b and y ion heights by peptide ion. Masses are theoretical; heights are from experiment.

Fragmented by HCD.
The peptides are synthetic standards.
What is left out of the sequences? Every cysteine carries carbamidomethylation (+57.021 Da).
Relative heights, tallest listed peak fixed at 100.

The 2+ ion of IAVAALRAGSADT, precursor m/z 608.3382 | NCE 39
120.066	13	y1
185.128	100	b2
235.092	8	y2
284.197	17	b3
355.234	4	b4
412.261	5	b9 2+
426.271	3	b5
521.220	1	y6
677.321	8	y7
695.456	3	b7
790.405	13	y8
823.515	1	b9
861.442	25	y9
910.547	2	b10
932.480	42	y10
1031.548	21	y11
1096.611	3	b12
1102.585	13	y12

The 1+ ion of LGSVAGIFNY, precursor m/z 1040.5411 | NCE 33
171.113	31	b2
258.145	39	b3
296.124	63	y2
428.250	27	b5
443.193	51	y3
485.272	100	b6
598.356	27	b7
745.424	15	b8
859.467	17	b9

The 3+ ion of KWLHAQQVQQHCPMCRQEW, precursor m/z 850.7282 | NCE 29
205.097	10	y1
315.182	8	b2
428.266	17	b3
446.743	5	b7 2+
496.277	7	b8 2+
503.715	7	y7 2+
560.307	8	b9 2+
565.325	16	b4
583.731	9	y8 2+
618.299	7	y4
624.336	11	b10 2+
636.362	8	b5
652.260	11	y9 2+
692.865	22	b11 2+
772.881	31	b12 2+
778.330	7	y5
829.853	5	y12 2+
892.479	6	b7
893.882	11	y13 2+
957.911	11	y14 2+
991.547	5	b8
993.430	55	y15 2+
1006.423	100	y7
1061.959	64	y16 2+
1118.501	35	y17 2+
1166.454	35	y8
1211.541	8	y18 2+
1247.664	9	b10
1303.513	14	y9

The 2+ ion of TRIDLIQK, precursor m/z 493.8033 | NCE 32
147.113	24	y1
275.171	14	y2
356.721	2	b6 2+
371.240	1	b3
388.255	4	y3
486.267	45	b4
501.340	5	y4
599.351	100	b5
616.366	2	y5
712.435	88	b6
729.451	8	y6
840.494	33	b7

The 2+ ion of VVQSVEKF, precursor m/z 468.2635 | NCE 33
166.086	21	y1
199.144	79	b2
261.650	4	y4 2+
294.181	100	y2
327.203	12	b3
369.195	7	y6 2+
414.235	9	b4
418.729	5	y7 2+
423.224	51	y3
522.292	21	y4
609.324	74	y5
737.383	83	y6
836.451	33	y7

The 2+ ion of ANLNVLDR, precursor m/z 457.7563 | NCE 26
175.119	19	y1
186.087	100	b2
290.146	25	y2
299.171	14	b3
365.216	7	y6 2+
403.230	70	y3
413.214	7	b4
422.238	3	y7 2+
502.298	58	y4
512.283	8	b5
616.341	94	y5
729.425	63	y6
740.394	2	b7
843.468	3	y7

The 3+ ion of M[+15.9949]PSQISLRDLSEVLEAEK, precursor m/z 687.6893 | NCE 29
147.113	32	y1
245.095	29	b2
276.155	11	y2
332.127	7	b3
347.193	21	y3
460.186	7	b4
476.235	11	y4
522.761	7	b9 2+
579.303	7	b10 2+
589.319	18	y5
644.841	18	y11 2+
701.383	14	y12 2+
736.874	11	b13 2+
744.899	79	y13 2+
793.416	11	b14 2+
801.441	54	y14 2+
817.430	18	y7
857.938	7	b15 2+
865.470	36	y15 2+
893.456	11	b16 2+
904.462	21	y8
908.986	100	y16 2+
957.513	61	y17 2+

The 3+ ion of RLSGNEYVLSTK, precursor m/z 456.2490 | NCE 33
147.113	40	y1
224.642	2	y4 2+
248.160	32	y2
270.192	15	b2
274.176	1	y5 2+
329.169	5	b6 2+
335.193	62	y3
357.224	14	b3
414.246	22	b4
448.277	75	y4
528.289	65	b5
547.345	69	y5
657.331	100	b6
710.408	26	y6
820.395	24	b7
839.451	3	y7
919.463	3	b8

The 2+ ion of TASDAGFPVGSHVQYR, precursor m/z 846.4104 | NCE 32
173.092	6	b2
175.119	4	y1
260.124	2	b3
338.182	3	y2
375.151	5	b4
446.188	2	b5
466.241	6	y3
503.210	2	b6
521.775	22	y9 2+
565.309	3	y4
595.309	5	y10 2+
650.278	2	b7
659.339	5	y12 2+
702.368	5	y5
760.368	2	y14 2+
789.400	4	y6
846.422	42	y7
945.490	6	y8
1042.543	100	y9
1189.611	10	y10
1246.633	17	y11
1432.697	2	y13
1519.729	4	y14

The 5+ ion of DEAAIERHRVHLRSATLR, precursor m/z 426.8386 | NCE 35
175.119	82	y1
245.077	100	b2
288.203	18	y2
389.251	27	y3
403.583	18	y10 3+
449.269	73	y11 3+
460.288	18	y4
477.286	18	y8 2+
501.303	18	y12 3+
526.820	27	y9 2+
544.317	9	y13 3+
547.320	27	y5
582.012	9	y14 3+

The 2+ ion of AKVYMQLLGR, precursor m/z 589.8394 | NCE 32
175.119	6	y1
200.139	41	b2
232.140	7	y2
299.208	22	b3
345.224	5	y3
458.309	8	y4
462.271	3	b4
554.321	13	y9 2+
586.367	17	y5
593.312	2	b5
717.408	37	y6
880.471	100	y7
979.539	87	y8

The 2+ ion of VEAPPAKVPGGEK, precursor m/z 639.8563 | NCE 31
147.113	5	y1
229.118	20	b2
300.155	8	b3
441.756	11	y9 2+
487.251	15	y5
490.282	100	y10 2+
525.801	28	y11 2+
586.320	3	y6
590.322	5	y12 2+
714.414	3	y7
785.452	2	y8
792.461	4	b8
882.504	23	y9
979.557	17	y10
1050.594	5	y11

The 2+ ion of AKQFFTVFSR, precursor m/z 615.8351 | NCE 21
175.119	4	y1
200.139	85	b2
262.151	8	y2
328.198	41	b3
409.219	16	y3
475.266	19	b4
508.288	12	y4
516.269	17	y8 2+
580.317	28	y9 2+
609.336	37	y5
622.335	16	b5
723.382	5	b6
756.404	43	y6
822.451	7	b7
903.472	76	y7
969.519	3	b8
1031.531	100	y8
1056.551	3	b9

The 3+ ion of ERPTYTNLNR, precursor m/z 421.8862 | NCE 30
175.119	21	y1
201.627	4	y3 2+
242.629	2	b4 2+
286.151	18	b2
289.162	43	y2
324.161	5	b5 2+
374.685	7	b6 2+
402.246	67	y3
484.251	67	b4
516.289	100	y4
545.270	26	b9 2+
617.337	41	y5
647.315	49	b5
748.362	10	b6
862.405	7	b7